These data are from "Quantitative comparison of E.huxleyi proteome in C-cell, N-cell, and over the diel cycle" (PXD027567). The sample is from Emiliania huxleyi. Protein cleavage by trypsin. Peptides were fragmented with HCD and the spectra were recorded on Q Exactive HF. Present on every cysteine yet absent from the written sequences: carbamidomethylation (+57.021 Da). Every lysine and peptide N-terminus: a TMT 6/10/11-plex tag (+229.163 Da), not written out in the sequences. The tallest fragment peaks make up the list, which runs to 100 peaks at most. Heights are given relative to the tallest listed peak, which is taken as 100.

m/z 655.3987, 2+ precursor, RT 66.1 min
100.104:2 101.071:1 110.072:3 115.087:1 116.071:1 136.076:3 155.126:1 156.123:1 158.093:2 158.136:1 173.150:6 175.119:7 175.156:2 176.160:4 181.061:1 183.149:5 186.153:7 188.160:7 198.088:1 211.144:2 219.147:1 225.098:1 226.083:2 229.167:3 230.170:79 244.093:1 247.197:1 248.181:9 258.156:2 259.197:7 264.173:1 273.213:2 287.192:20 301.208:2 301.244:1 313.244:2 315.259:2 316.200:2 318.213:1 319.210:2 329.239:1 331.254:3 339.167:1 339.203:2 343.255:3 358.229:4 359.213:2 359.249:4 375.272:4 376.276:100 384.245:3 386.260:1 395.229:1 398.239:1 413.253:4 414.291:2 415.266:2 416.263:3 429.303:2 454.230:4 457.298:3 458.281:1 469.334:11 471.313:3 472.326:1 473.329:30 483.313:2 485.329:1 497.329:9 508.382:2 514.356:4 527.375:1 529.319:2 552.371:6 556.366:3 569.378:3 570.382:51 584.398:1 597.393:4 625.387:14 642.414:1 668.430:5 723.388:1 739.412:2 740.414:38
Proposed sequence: GPLQDPPK (confident, 99%)
PTMs: only the fixed ones | Formula: C54[13C]8H102N12[15N]2O16 | Mass error: +1.6 ppm | Intensity explained: 72% | Bond coverage: 7 of 7 | Precursor neutral mass: 1308.783 Da
Annotation: 376.276 = y1, 230.170 = cleaved tag, 570.382 = y3, 740.414 = b5, 473.329 = y2, 287.192 = b1, 625.387 = b4, 469.334 = a3, 497.329 = b3, 259.197 = a1, 552.371 = y3-18, 183.149 = int(PL-28), 359.249 = y1-17, 454.230 = int(PLQD), 597.393 = a4, 384.245 = b2, 211.144 = int(PL), 339.203 = int(PLQ), 244.093 = int(QD), 723.388 = b5-17, 101.071 = immonium Q